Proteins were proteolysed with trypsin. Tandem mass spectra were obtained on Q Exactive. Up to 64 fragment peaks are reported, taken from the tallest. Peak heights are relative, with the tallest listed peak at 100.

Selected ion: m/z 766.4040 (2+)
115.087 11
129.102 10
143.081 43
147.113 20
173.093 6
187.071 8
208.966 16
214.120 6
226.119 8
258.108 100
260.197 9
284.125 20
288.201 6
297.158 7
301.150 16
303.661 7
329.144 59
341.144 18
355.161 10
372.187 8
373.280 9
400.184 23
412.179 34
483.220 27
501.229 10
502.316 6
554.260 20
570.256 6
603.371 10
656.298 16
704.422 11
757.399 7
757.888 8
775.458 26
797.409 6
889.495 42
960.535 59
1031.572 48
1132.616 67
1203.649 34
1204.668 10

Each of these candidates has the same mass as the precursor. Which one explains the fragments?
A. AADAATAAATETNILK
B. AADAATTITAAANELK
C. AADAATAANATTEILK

Best fit: C

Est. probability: 0.99
Assignments:
y1 147.11
y2 260.20
y3 373.28
y4 502.32
y5 603.37
y6 704.42
y7 775.46
y8 889.50
y9 960.54
y10 1031.57
y11 1132.62
y12 1203.65
b2 143.08
b3 258.11
b4 329.14
b5 400.18
b6 501.23
y1-H2O 129.10
b6-H2O 483.22
b7-H2O 554.26
a2 115.09
a4 301.15
a5 372.19
precursor-H2O²⁺ 757.40
precursor-NH3²⁺ 757.89
int AT 173.09
int AD 187.07